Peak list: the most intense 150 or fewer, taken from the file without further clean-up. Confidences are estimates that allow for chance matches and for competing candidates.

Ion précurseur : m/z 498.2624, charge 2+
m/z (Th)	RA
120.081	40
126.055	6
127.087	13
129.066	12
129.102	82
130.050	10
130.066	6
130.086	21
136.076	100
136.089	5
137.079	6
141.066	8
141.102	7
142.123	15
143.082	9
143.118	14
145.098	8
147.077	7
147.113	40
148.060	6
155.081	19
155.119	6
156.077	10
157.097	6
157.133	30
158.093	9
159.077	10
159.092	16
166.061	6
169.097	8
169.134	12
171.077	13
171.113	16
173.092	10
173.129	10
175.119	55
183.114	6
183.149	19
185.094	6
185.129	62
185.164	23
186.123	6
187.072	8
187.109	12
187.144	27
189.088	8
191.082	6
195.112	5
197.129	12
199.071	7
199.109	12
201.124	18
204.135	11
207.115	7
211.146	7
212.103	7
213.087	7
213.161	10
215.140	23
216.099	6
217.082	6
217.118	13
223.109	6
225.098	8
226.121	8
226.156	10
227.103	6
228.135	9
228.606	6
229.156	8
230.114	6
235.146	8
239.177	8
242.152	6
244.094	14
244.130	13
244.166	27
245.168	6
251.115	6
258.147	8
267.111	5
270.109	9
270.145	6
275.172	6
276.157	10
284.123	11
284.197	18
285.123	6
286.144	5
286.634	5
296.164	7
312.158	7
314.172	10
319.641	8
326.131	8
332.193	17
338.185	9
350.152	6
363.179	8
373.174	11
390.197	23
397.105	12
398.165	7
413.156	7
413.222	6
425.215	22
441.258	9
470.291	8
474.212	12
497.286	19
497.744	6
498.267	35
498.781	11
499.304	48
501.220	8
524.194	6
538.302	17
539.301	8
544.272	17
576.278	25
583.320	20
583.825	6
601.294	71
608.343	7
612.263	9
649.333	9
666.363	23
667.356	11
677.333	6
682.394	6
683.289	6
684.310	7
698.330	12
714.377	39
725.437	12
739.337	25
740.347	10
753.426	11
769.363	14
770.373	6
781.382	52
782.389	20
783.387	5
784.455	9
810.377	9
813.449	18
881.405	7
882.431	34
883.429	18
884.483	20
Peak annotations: 136.08 [immonium Y], 137.08 [immonium Y M+1], 158.09 [y1-NH3], 175.12 [y1], 187.14 [a2], 197.13 [b2-H2O], 215.14 [b2], 312.16 [b3-H2O], 338.19 [y2], 425.22 [y3], 538.30 [y4], 539.30 [y4 M+1], 649.33 [y5-NH3], 666.36 [y5], 781.38 [y6], 782.39 [y6 M+1], 783.39 [y6 M+2], 882.43 [y7], 883.43 [y7 M+1]
Best candidate: LTDQISYR
Posterior probability: 0.99
Not ruled out: none close
Molecular formula: C43H70N12O15
Calculated monoisotopic mass: 994.5084 Da
Precursor neutral mass: 994.510 Da
Probably co-isolated: GMHSAQAAYWNEK [z=3] - 147.11 [y1], 276.16 [y2], 326.13 [b3], 390.20 [y3], 576.28 [y4], 810.38 [y6]

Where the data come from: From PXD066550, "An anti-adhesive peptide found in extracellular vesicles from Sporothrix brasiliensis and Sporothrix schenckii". Sample: Sporothrix sp. Extracellular vesicles were isolated from two sporotrichosis agents, Sporothrix brasiliensis and Sporothrix schenckii, grown on solid medium, and their protein cargo was characterised by label-free proteomics to find shared and species-specific components. Three biological replicates per species were run, mostly in technical duplicate. The peptides result from digestion with trypsin. The peptide ions were fragmented by HCD; the mass spectrometer was Orbitrap Exploris 480.